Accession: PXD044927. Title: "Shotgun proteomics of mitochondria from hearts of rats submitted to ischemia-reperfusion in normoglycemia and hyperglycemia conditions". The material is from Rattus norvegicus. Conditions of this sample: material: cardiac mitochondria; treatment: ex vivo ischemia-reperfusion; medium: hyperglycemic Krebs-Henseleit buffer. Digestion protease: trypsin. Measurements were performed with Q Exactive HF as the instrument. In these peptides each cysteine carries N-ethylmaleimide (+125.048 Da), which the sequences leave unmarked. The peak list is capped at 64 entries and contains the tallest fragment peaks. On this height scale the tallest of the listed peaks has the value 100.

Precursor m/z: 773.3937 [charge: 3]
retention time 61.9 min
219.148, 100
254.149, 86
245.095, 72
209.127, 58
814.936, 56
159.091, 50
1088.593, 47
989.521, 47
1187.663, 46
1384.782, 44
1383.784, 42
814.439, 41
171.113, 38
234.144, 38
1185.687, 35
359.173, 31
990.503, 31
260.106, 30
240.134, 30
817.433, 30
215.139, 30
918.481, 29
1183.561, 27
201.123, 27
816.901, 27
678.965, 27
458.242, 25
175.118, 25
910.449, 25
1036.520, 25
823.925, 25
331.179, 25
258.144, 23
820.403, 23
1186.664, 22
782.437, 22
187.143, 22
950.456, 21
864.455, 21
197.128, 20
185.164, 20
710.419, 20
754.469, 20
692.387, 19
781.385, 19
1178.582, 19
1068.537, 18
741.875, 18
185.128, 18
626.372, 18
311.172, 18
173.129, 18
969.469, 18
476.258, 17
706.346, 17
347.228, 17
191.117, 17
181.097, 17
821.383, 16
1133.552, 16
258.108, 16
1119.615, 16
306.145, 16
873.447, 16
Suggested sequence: ALQEMLANTVEKSEGQVDVEK
Chance of being right: 60%
Close rivals: none of these, probability 40%
Neutral mass: 2317.159 Da
Fragment annotation:
b2 185.128
y2-H2O 258.144
y14^2 781.385
y15^2 816.901
y16-H2O^2 864.455
y16^2 873.447
b11-NH3 1183.561